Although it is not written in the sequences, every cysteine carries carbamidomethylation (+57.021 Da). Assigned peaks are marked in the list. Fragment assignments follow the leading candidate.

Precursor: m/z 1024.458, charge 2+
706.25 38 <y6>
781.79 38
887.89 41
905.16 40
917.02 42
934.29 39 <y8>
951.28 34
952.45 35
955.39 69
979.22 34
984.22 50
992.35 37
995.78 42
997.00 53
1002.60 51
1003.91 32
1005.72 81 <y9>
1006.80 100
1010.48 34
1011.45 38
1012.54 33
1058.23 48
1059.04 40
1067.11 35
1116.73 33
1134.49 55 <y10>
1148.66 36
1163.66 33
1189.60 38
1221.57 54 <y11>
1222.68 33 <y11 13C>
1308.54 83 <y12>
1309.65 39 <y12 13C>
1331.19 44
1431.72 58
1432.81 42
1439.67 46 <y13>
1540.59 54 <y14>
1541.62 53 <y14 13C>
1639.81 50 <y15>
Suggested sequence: GFGFVTMSSEAEVNEAMNK
Confidence: confident, 99%
Modifications: none; Theoretical neutral mass: 2046.9027 Da; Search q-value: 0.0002; From protein: RRM domain-containing protein (KP509_20G084200, A0A8T2SJ09); Protein positions: 239-257; Precursor neutral mass: 2046.901 Da

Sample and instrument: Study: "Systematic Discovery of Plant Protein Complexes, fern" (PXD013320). Derived from Ceratopteris richardii. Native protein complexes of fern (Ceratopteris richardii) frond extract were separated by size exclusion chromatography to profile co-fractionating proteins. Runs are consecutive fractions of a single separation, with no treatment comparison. Sample details: run type: fraction series; material: frond extract; extract: native extract, size exclusion chromatography. enzyme=trypsin. Spectra from Orbitrap Fusion. Expect fragment mass errors of up to 0.5 m/z.